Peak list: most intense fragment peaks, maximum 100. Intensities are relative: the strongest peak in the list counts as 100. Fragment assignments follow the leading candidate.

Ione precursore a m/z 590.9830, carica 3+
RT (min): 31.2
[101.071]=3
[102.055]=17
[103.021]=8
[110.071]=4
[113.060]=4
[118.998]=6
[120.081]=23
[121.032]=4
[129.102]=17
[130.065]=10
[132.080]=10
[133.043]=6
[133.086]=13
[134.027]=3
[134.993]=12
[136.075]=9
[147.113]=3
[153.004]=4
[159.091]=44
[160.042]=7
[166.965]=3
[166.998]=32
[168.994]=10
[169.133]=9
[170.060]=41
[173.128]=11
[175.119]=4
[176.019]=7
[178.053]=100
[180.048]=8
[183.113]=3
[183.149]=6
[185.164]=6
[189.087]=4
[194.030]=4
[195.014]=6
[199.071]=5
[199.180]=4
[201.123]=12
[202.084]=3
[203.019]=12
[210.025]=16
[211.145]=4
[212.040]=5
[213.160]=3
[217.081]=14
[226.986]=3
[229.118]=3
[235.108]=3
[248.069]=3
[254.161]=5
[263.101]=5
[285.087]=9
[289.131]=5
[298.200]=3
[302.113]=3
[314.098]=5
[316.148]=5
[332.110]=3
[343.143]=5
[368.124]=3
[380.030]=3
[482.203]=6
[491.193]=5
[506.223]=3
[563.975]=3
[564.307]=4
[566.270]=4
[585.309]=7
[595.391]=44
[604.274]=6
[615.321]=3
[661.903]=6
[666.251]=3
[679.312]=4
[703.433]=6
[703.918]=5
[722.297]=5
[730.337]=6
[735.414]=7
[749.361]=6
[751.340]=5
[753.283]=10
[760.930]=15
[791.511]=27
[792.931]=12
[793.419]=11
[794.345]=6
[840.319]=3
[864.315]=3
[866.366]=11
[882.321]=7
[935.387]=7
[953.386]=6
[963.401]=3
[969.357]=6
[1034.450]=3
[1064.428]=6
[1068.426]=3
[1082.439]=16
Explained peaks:
mz,ion
595.391,y5
298.200,y5++
791.511,y7
661.903,y11++
735.414,y12++
792.931,y13++
302.113,b2
760.930,y13-CH4SO++
963.401,b7-NH3
482.203,b7-NH3++
585.309,parent-NH3+++
120.081,F immonium
159.091,W immonium
Possible peptides:
1) WDM(+15.99)FLRDPVPRPLL (confidence 0.90)
Modified residues: oxidation on M3
Elemental formula: C83H127N21O20S
Precursor mass error: -0.9 ppm
Intensity explained: 22%
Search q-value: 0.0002
Protein's organism: Mus musculus
Measured neutral mass: 1769.927 Da
Residues the ladder does not order: F4-D7, P8-V9, P10-L14

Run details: The sample is from Mus musculus. The sample: strain: C57BL/6; material: testis lysate; treatment: anti-TSSK2 immunoprecipitation; extract: co-immunoprecipitation on Protein G beads. The protein sample was treated with trypsin for digestion. Setup: Q Exactive HF, HCD.